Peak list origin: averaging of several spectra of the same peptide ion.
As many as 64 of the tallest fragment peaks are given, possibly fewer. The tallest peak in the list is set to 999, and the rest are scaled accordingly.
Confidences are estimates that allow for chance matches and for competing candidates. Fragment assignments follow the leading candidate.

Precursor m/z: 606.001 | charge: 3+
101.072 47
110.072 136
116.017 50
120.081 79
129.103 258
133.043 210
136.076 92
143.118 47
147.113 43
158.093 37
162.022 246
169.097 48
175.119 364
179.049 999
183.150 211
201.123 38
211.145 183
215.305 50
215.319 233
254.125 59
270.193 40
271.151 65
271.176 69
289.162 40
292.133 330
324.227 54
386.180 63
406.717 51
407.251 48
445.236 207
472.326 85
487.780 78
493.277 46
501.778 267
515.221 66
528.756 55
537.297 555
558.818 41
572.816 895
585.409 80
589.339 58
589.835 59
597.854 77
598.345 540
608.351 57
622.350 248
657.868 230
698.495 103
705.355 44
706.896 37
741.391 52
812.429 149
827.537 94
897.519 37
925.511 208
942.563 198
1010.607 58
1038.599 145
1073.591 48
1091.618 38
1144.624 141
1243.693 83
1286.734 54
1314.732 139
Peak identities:
y1	179.05
b10(2+)	572.82
b9(2+)	537.30
y2	292.13
b8(2+)	501.78
b11(2+)	622.35
b12(2+)	657.87
int(PL-CO)	183.15
imm(C(cam))	133.04
b7(2+)	445.24
int(PL)	211.15
b10	1144.62
b12	1314.73
imm(H)	110.07
b11	1243.69
a12	1286.73
int(PLL)	324.23
int(AP)	169.10
b9	1073.59
b3	407.25
imm(Q)	101.07
b2	270.19
Top hit: IRHPQEQLAAVAPLLC[Carbamidomethyl] (confidence 0.99)
Chemical formula: C80H134N24O22S
Bonds covered: 10 of 15
From protein: Aldehyde reductase YahK (yahK, P75691)
Organism: Escherichia coli

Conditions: Species sampled: Escherichia coli. Spectra were acquired by HCD fragmentation.